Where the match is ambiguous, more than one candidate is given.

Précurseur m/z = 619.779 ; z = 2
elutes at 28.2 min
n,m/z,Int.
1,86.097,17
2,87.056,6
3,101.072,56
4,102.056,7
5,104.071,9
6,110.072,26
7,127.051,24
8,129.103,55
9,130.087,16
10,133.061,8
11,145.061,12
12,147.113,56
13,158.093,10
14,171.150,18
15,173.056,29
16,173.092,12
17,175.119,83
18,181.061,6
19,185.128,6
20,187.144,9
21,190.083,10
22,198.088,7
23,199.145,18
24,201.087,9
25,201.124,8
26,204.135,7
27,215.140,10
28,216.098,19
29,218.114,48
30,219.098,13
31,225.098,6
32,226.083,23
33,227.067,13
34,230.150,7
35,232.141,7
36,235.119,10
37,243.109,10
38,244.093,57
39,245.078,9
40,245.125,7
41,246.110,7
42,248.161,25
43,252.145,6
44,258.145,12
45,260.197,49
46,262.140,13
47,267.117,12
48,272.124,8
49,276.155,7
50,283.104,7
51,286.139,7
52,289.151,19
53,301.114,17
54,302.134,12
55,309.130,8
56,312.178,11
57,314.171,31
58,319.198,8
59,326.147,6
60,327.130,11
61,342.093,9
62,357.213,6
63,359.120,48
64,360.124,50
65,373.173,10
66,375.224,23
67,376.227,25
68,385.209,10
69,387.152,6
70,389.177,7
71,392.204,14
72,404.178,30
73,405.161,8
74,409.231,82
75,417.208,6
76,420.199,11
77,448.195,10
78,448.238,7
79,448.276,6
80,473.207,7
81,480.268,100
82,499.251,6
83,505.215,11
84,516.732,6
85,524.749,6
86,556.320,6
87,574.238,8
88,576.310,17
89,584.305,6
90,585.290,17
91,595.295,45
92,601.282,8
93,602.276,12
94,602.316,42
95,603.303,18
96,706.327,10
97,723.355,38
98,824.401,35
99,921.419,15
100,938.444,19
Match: GDQNTQDAPHR
P(correct): 99%
PTMs: none
Theoretical neutral mass: 1237.5436 Da
Backbone bonds with an ion: 9 of 10
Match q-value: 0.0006
Specificity: one end was not made by the enzyme
Residues the ladder does not order: G1-D2
Labelled peaks: 480.268 y4 | 175.119 y1 | 409.231 y3 | 101.072 immonium Q | 595.295 y5 | 723.355 y6 | 824.401 y7 | 173.056 b2 | 110.072 immonium H | 938.444 y8 | 301.114 b3 | 921.419 y8-NH3 | 392.204 y3-NH3 | 145.061 a2 | 312.178 y2 | 158.093 y1-NH3 | 706.327 y6-NH3 | 283.104 b3-H2O | 87.056 immonium N | 524.749 y9-H2O²⁺

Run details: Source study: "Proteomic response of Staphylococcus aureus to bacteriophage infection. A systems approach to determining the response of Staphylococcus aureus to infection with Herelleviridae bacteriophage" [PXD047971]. Derived from Staphylococcus aureus. Experimental condition: strain: SA191REV (sequence type 239); material: cells; medium: LB. Digestion protease: trypsin. These spectra were measured on Q Exactive HF.